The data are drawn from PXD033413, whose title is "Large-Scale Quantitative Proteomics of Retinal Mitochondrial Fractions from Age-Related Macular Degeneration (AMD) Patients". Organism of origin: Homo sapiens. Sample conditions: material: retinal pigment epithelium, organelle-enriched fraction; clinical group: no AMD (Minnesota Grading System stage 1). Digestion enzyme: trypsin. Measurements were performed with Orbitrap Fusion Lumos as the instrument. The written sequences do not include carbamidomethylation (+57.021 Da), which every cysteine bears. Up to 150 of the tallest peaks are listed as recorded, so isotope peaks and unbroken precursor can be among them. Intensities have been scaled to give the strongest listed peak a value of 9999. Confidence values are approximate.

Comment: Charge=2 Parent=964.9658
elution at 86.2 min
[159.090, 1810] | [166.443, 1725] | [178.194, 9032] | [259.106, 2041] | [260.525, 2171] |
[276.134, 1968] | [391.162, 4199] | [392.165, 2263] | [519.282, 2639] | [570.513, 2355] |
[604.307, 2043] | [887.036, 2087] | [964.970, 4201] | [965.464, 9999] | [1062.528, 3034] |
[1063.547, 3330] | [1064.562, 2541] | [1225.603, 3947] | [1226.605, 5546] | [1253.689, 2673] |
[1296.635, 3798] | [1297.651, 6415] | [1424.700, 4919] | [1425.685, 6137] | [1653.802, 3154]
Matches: no confident match
Precursor neutral mass: 1927.917 Da